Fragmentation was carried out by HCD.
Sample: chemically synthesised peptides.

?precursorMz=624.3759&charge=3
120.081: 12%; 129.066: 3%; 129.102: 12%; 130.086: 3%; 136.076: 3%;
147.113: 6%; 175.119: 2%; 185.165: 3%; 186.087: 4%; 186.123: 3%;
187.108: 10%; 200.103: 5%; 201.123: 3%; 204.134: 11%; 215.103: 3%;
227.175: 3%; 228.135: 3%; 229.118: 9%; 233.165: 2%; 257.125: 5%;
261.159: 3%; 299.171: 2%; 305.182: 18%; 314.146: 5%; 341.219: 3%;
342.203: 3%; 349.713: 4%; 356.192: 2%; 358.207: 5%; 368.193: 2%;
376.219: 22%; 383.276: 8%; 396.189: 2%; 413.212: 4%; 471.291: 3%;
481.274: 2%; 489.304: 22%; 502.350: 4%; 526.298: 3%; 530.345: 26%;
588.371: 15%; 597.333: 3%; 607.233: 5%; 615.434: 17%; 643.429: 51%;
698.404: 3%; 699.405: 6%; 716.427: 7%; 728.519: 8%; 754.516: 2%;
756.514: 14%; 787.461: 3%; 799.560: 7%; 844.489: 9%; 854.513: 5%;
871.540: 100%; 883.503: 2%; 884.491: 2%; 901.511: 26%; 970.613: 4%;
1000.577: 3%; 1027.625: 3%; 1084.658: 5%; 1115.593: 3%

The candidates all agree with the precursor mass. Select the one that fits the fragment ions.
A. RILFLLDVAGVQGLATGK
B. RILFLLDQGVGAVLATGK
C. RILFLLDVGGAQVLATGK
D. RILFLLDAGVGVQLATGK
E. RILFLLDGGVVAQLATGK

C, sequence RILFLLDVGGAQVLATGK.

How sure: confident
Peak annotations:
mz,ion
120.08,F immonium
129.07,int. GA
129.10,y1-H2O+
130.09,y1-NH3+
147.11,y1+
186.09,int. GGA
186.12,y2-H2O+
187.11,y2-NH3+
200.10,int. AQ
201.12,int. LD-CO
204.13,y2+
215.10,int. DV
227.18,int. IL
228.14,int. QV
229.12,int. LD
233.17,int. LF-CO
257.13,int. GAQ
261.16,int. LF
299.17,int. AQV
305.18,y3+
314.15,int. GGAQ
341.22,int. QVL
342.20,int. LLD
349.71,y7-H2O++
356.19,int. GAQV
358.21,y4-H2O+
376.22,y4+
383.28,b3+
471.29,y5-H2O+
489.30,y5+
502.35,a4+
530.35,b4+
588.37,y6+
615.43,a5+
643.43,b5+
699.41,y7-NH3+
716.43,y7+
728.52,a6+
756.51,b6+
787.46,y8+
844.49,y9+
854.51,b7-NH3+
871.54,b7+
883.50,y10-H2O+
884.49,y10-NH3+
901.51,y10+
970.61,b8+
1000.58,y11+
1027.63,b9+
1084.66,b10+